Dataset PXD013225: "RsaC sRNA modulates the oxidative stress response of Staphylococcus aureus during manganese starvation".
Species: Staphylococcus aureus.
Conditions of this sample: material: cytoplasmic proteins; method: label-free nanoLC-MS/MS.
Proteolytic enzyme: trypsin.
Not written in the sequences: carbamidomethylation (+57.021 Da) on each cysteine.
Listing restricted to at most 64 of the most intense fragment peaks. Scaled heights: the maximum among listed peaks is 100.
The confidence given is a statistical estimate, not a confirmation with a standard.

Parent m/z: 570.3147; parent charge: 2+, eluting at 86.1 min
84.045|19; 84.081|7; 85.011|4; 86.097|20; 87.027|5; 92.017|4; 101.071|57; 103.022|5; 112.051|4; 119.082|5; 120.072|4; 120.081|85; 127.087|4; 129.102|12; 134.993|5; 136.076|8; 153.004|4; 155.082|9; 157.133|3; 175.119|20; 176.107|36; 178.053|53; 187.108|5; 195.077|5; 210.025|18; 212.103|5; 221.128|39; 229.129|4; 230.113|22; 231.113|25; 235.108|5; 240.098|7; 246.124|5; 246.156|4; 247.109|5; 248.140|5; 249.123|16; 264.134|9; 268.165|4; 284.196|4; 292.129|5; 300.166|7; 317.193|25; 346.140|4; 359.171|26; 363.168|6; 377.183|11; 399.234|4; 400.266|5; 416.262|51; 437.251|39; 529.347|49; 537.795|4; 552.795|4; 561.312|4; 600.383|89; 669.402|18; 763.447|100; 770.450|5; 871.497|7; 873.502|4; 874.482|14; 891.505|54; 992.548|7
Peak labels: 175.12 = y1 +R; 246.16 = y2 +A; 317.19 = y3 +A; 416.26 = y4 +V; 529.35 = y5 +I; 600.38 = y6 +A; 763.45 = y7 +Y; 891.51 = y8 +Q; 992.55 = y9 +T; 249.12 = b2 +FT; 377.18 = b3 +Q; 229.13 = y2-NH3; 300.17 = y3-NH3; 399.23 = y4-NH3; 874.48 = y8-NH3; 231.11 = b2-H2O; 359.17 = b3-H2O; 221.13 = a2; 561.31 = parent-H2O²⁺; 212.10 = internal TQ-H2O; 230.11 = internal TQ; 235.11 = internal YA; 264.13 = internal QY-CO; 284.20 = internal AIV; 292.13 = internal QY; 363.17 = internal QYA; 84.05 = imm(Q-NH3); 86.10 = imm(L/I); 101.07 = imm(Q); 120.08 = imm(F); 136.08 = imm(Y)
Ranked matches:
  FTQYAIVAAR	very high, 99%
Modifications: none
Calculated mass: 1138.6135 Da
Error: +1.2 ppm
Measured neutral mass: 1138.615 Da
Probably co-isolated: GPLTTPIGGGIR [z=2] - 155.08 = b2; 268.17 = b3; 669.40 = y7; 770.45 = y8; 871.50 = y9